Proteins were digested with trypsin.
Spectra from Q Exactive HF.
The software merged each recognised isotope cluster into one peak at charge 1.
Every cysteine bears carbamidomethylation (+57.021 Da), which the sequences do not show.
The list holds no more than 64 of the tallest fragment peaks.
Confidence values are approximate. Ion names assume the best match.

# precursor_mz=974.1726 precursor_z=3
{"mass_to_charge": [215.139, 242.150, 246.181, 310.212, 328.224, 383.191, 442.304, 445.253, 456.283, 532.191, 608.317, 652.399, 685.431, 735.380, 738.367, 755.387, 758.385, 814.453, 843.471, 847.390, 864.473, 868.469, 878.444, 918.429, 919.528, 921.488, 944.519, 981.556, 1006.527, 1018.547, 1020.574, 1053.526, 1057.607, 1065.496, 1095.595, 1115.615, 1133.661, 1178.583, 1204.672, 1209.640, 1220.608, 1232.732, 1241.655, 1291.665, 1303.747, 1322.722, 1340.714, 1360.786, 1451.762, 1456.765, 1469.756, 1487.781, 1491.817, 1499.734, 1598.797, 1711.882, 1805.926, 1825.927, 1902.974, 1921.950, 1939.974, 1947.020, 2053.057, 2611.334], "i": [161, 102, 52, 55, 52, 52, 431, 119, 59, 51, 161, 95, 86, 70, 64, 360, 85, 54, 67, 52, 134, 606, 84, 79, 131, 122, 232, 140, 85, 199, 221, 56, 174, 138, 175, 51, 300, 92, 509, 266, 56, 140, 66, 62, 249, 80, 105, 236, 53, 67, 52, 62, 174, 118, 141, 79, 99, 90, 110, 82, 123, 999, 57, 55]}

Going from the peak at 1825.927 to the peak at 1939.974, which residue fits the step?
Gap of 114.047 observed, consistent with residue mass 114.043 for asparagine (N).

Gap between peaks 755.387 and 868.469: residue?
With a residue mass of 113.084, leucine or isoleucine (L/I) matches the gap of 113.082.

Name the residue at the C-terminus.
R, that is, arginine.

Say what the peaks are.
445.253 y(5)
608.317 y(6) +Y
755.387 y(7) +F
868.469 y(8) +I
981.556 y(9) +I
1095.595 y(10) +N
1209.640 y(11) +N
1322.722 y(12) +L
1451.762 y(13) +E
1805.926 y(17)
1902.974 y(18) +P
2611.334 y(24)
310.212 b(3) +VPL
652.399 b(5) +WR
864.473 b(7) +PD
921.488 b(8) +G
1018.547 b(9) +P
1115.615 b(10) +P
1340.714 b(13) +PGA
1469.756 b(14) +E
735.380 b(14)^2
1598.797 b(15) +E
1711.882 b(16) +L
1825.927 b(17) +N
1939.974 b(18) +N
2053.057 b(19) +I
738.367 y(7)-NH3
1921.950 b(18)-H2O

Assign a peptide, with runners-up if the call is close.
1. VPLWRPDGPPPGAEELNNIIFYGGVGR - 0.99

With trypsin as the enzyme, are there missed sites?
Missed sites: 0.